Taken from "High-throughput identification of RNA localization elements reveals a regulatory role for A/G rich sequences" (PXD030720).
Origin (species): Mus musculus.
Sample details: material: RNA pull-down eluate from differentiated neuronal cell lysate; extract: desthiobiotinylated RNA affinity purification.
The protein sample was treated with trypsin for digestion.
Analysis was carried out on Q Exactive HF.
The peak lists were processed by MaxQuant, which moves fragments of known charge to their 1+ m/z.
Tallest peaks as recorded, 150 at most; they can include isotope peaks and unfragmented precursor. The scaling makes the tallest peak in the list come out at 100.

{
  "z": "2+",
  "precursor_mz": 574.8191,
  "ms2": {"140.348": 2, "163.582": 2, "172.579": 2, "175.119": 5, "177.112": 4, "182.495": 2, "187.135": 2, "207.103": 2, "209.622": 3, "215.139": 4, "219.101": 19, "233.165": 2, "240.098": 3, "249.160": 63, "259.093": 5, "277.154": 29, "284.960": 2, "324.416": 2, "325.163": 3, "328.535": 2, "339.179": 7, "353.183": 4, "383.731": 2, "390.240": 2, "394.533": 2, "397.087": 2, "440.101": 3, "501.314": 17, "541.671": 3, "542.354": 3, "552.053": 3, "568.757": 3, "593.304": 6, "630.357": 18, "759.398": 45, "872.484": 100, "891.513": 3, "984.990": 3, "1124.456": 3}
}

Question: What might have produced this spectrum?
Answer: YIIEELNVR
Confidence: 0.99

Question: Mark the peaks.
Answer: [(175.119, "y1"), (501.314, "y4"), (630.357, "y5"), (759.398, "y6"), (872.484, "y7"), (277.154, "b2"), (390.240, "b3"), (249.160, "a2"), (259.093, "int EE")]

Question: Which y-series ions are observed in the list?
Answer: y1, y4, y5, y6 and y7.